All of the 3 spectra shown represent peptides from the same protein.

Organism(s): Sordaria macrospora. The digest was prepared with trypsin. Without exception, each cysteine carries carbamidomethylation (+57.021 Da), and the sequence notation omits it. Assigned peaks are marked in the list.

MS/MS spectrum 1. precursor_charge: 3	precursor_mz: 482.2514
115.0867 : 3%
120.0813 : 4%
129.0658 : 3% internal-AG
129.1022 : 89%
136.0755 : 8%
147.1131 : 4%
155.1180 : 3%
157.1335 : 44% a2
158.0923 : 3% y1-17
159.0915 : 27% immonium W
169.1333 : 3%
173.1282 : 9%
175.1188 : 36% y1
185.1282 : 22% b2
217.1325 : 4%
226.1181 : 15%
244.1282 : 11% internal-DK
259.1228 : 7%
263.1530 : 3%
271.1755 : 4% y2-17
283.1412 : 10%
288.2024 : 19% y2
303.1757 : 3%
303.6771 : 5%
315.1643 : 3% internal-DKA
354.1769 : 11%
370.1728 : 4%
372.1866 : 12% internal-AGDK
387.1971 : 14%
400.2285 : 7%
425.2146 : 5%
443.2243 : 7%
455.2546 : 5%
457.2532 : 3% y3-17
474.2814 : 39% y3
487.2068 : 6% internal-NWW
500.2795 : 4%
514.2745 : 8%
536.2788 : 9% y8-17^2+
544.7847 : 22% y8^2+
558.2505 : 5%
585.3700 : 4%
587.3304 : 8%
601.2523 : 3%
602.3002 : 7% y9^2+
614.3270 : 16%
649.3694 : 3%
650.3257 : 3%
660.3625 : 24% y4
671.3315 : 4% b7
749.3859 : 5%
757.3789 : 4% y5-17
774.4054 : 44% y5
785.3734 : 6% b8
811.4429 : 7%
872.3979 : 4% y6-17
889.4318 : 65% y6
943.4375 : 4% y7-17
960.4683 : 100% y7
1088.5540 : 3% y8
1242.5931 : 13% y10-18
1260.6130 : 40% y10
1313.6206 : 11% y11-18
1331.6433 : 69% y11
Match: LAGDKADNWWLR (near certain, 99%)

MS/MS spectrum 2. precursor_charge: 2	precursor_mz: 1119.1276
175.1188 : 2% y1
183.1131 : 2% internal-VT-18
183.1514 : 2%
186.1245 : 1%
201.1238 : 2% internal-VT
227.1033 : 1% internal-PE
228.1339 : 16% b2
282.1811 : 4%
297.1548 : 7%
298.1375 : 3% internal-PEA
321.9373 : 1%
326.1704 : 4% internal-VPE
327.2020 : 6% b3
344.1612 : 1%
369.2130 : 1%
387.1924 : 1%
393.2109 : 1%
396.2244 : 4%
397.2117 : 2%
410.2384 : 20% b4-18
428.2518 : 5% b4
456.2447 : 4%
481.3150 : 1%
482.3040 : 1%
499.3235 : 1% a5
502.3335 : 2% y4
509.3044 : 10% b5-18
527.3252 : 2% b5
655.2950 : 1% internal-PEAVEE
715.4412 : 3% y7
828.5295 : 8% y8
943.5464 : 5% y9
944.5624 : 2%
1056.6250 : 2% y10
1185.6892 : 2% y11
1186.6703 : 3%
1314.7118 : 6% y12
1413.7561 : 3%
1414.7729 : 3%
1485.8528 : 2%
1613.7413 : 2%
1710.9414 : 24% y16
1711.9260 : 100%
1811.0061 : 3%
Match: INVTVPEAVEEIDIGGVTLIR (near certain, 99%)

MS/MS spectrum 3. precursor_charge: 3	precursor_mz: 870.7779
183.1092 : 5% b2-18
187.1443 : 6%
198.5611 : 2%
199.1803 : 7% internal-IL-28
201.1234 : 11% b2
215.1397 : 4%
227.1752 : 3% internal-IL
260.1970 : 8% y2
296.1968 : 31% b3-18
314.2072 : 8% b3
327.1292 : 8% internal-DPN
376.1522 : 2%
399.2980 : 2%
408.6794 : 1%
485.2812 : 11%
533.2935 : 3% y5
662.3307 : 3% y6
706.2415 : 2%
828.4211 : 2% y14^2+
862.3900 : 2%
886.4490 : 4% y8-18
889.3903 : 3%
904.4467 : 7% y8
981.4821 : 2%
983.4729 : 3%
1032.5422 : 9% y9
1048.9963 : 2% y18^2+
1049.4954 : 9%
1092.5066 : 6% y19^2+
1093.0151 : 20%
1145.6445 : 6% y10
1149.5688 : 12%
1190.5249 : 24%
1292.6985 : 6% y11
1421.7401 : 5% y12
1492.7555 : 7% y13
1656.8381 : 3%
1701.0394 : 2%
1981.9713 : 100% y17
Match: VTILSDPNDYAEFLKELESGEIK (near certain, 99%)

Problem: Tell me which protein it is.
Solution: MGS-like domain-containing protein (SMACR_05730, A0A8S8ZBR0).

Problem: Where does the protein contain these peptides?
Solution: INVTVPEAVEEIDIGGVTLIR (114-134), VTILSDPNDYAEFLKELESGEIK (143-165), LAGDKADNWWLR (458-469).

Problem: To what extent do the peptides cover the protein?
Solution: They account for 56 of the protein's 594 residues (9%).